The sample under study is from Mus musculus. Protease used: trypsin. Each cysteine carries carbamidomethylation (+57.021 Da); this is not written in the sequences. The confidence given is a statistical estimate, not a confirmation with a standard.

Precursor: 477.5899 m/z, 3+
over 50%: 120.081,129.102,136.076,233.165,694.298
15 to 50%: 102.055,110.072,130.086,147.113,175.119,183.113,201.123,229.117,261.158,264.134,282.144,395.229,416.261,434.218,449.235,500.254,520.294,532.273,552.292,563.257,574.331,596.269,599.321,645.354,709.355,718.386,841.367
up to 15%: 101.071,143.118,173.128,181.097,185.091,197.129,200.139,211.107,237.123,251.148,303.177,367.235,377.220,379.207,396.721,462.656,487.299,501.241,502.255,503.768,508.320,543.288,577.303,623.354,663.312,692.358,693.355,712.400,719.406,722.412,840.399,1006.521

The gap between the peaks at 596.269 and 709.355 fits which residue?
The residue mass of leucine or isoleucine (L/I) is 113.084, which matches the gap of 113.086.

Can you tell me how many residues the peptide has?
It contains 13 residues.

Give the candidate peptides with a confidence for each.
1. EVVPPSIIM[+15.9949]SSQK | 0.99

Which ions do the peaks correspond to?
101.071 is Imm-Q, 102.055 is a1, 129.102 is y1-H2O, 130.086 is y1-NH3, 147.113 is y1, 201.123 is a2, 211.107 is b2-H2O, 229.117 is b2, 264.134 is internal PPS-H2O, 282.144 is internal PPS, 395.229 is internal PPSI, 449.235 is y4, 503.768 is y9²⁺, 520.294 is y10-CH4SO²⁺, 532.273 is y5-CH4SO, 543.288 is y10-H2O²⁺, 552.292 is y10²⁺, 596.269 is y5, 645.354 is y6-CH4SO, 709.355 is y6, 722.412 is b7, 1006.521 is y9

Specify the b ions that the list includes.
b2 and b7.

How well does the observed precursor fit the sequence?
Calculated m/z 477.5902 implies an error of -0.6 ppm.